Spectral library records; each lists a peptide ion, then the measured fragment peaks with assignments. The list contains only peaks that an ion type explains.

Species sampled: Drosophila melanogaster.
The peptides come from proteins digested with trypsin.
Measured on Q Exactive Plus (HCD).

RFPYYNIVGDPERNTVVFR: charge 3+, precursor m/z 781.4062
173.129: I = 0.01 int(TV-CO)
175.119: I = 0.07 y1
201.123: I = 0.01 int(TV)
304.177: I = 0.02 b2
305.161: I = 0.02 y2-NH3
446.262: I = 0.05 y7(2+)
550.305: I = 0.01 y9-H2O(2+)
550.799: I = 0.03 y9-NH3(2+)
559.310: I = 1.00 y9(2+)
645.332: I = 0.01 y11(2+)
680.351: I = 0.02 y17(3+)
694.866: I = 0.01 y12(2+)
735.416: I = 0.01 y6
775.401: I = 0.02 precursor-H2O(3+)
775.731: I = 0.13 precursor-NH3(3+)
841.396: I = 0.02 b6
954.482: I = 0.02 b7
955.488: I = 0.02 b7 iso1
961.491: I = 0.02 b16(2+)
1011.019: I = 0.03 b17(2+)
1020.020: I = 0.04 y17(2+)
1084.547: I = 0.05 b18(2+)
1093.552: I = 0.07 y18(2+)
1100.586: I = 0.02 y9-NH3
1208.576: I = 0.03 b10-NH3
1225.600: I = 0.44 b10
1272.627: I = 0.02 y11-NH3
1451.705: I = 0.01 b12
Estimated confidence: high, 99%

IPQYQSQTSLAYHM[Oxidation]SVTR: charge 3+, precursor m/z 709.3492
175.119: I = 0.40 y1
183.149: I = 0.13 a2
211.144: I = 0.06 b2
339.203: I = 0.06 b3
373.684: I = 0.05 y6(2+)
455.217: I = 0.05 y7(2+)
458.737: I = 0.06 y8-CH4SO(2+)
462.268: I = 0.09 y4
490.734: I = 0.09 y8(2+)
502.269: I = 0.07 b4
545.306: I = 0.08 y5-CH4SO
609.301: I = 0.14 y5
612.313: I = 0.05 b5-H2O
613.304: I = 0.06 b5-NH3
630.325: I = 0.10 b5
641.321: I = 0.10 y11(2+)
671.655: I = 1.00 y17(3+)
682.362: I = 0.09 y6-CH4SO
688.017: I = 0.18 precursor-CH4SO(3+)
717.366: I = 0.05 b6
746.361: I = 0.20 y6
748.860: I = 0.18 y13(2+)
803.886: I = 0.05 y14-H2O(2+)
804.381: I = 0.13 y14-NH3(2+)
812.893: I = 0.13 y14(2+)
845.425: I = 0.11 b7
862.428: I = 0.14 y15-CH4SO(2+)
894.423: I = 0.41 y15(2+)
909.428: I = 0.15 y7
949.942: I = 0.16 y16-NH3(2+)
958.448: I = 0.13 y16(2+)
980.459: I = 0.18 y8
998.478: I = 0.06 y17-NH3(2+)
1006.979: I = 0.10 y17(2+)
1015.489: I = 0.06 b9-H2O
1093.542: I = 0.05 y9
1180.574: I = 0.06 y10
1217.625: I = 0.06 b11
Estimated confidence: high, 99%

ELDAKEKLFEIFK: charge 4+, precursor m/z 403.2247
120.081: I = 1.00 F immonium
129.102: I = 0.92 y1-H2O
130.086: I = 0.29 y1-NH3
147.113: I = 0.52 y1
200.140: I = 0.05 int(AK)
201.123: I = 0.04 int(LD-CO)
215.139: I = 0.07 a2
225.123: I = 0.27 b2-H2O
229.118: I = 0.05 int(LD)
233.165: I = 0.14 int(LF-CO)
240.134: I = 0.06 int(KE-H2O)
249.124: I = 0.04 int(FE-CO)
258.146: I = 0.03 int(KE)
261.159: I = 0.06 int(LF)
276.171: I = 0.09 y2-H2O
277.119: I = 0.03 int(FE)
294.181: I = 0.68 y2
340.150: I = 0.16 b3-H2O
390.203: I = 0.05 int(LFE)
394.570: I = 0.04 y9(3+)
407.265: I = 0.21 y3
411.188: I = 0.05 b4-H2O
418.249: I = 0.30 y10(3+)
444.208: I = 0.04 int(DAKE)
455.257: I = 0.07 b8-H2O(2+)
456.590: I = 0.18 y11(3+)
462.781: I = 0.05 y7(2+)
494.285: I = 0.05 y12(3+)
518.298: I = 0.16 y4-H2O
527.303: I = 0.04 y8(2+)
528.790: I = 0.13 b9-H2O(2+)
536.307: I = 0.09 y4
591.352: I = 0.05 y9(2+)
591.852: I = 0.06 y9(2+) iso1
593.311: I = 0.09 b10-H2O(2+)
626.870: I = 0.06 y10(2+)
668.325: I = 0.07 b6-H2O
683.381: I = 0.05 y5
684.380: I = 0.11 y11(2+)
Estimated confidence: high, 99%

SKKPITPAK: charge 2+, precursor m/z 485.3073
70.066: I = 0.05 P immonium
74.061: I = 0.01 T immonium
84.081: I = 0.12 K-NH3 immonium
86.097: I = 0.03 L/I immonium
101.108: I = 0.02 K immonium
129.102: I = 1.00 y1-H2O
130.086: I = 0.03 y1-NH3
147.113: I = 0.10 y1
198.124: I = 0.08 b2-H2O
199.108: I = 0.04 b2-NH3
216.134: I = 0.34 b2
218.150: I = 0.02 y2
257.199: I = 0.02 int(KK)
312.193: I = 0.03 int(PIT)
313.698: I = 0.02 y6(2+)
315.203: I = 0.19 y3
326.219: I = 0.02 b3-H2O
344.229: I = 0.08 b3
377.745: I = 0.13 y7(2+)
416.252: I = 0.04 y4
441.794: I = 0.02 y8(2+)
476.304: I = 0.04 precursor-H2O(2+)
608.378: I = 0.02 y6-H2O
626.388: I = 0.52 y6
655.416: I = 0.04 b6
736.473: I = 0.02 y7-H2O
754.482: I = 0.19 y7
805.489: I = 0.01 b8-H2O
823.505: I = 0.03 b8
Estimated confidence: high, 99%